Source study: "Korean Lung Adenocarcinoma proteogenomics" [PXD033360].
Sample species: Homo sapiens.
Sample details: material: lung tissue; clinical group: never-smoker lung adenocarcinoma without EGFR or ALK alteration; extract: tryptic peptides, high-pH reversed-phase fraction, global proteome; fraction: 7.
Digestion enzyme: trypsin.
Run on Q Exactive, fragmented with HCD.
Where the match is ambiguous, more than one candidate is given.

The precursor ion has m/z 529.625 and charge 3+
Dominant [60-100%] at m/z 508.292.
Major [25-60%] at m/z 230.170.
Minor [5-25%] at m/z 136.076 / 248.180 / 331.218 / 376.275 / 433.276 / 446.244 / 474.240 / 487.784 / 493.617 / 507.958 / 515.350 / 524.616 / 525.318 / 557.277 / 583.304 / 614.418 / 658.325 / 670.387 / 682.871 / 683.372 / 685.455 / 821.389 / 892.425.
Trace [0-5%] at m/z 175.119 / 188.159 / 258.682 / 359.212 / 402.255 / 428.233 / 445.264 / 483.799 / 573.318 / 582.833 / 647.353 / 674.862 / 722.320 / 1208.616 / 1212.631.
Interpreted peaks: 376.275 = y(1), 433.276 = y(5)(2+), 483.799 = y(6)(2+), 359.212 = b(1), 474.240 = b(2), 722.320 = b(4), 515.350 = y(2)-17, 614.418 = y(3)-17, 685.455 = y(4)-17, 557.277 = b(3)-64, 658.325 = b(4)-64, 821.389 = b(5)-64, 892.425 = b(6)-64, 331.218 = a(1), 446.244 = a(2), 508.292 = precursor-64(3+), 136.076 = Imm-Y, 230.170 = tag ion
Likeliest peptide: [+229.1629]-EDM[+15.9949]TYAVRK[+229.1629]
Confidence: 0.99
Lower-ranked matches: none
Formula: C63[13C]8H117N15[15N]2O21S
Calculated mass: 1585.8540 Da
Matched intensity: 65%
Cleavages seen: 5 of 8
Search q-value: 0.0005
Protein: Serine/arginine-rich splicing factor 1 (SRSF1, Q07955)
Protein positions: 166-174
Taxon: Homo sapiens
Observed mass: 1585.853 Da